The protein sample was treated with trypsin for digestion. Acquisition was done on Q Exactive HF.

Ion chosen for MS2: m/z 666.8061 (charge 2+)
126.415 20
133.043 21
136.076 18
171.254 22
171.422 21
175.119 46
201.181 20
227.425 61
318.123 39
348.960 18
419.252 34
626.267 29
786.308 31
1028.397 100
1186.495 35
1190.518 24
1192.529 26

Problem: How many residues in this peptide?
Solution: Its length is 7 residues.

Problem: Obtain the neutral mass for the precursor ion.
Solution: It is 1331.598 Da, since (m/z − 1.00728) × 2 gives that value.

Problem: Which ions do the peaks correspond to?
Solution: 133.043 = C(cam) immonium, 136.076 = Y immonium, 175.119 = y1, 318.123 = y2-NH3, 419.252 = b1, 626.267 = y4, 786.308 = y5

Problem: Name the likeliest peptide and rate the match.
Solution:
* [+304.2054]-NQC[+57.0215]QYC[+57.0215]R - probable, 95%

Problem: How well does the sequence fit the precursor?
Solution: m/z calculated: 666.8081. Resulting error: -3.1 ppm.

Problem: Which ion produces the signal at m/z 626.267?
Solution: The m/z 626.267 peak is y4, meaning the last 4 residues (QYCR), charge 1+.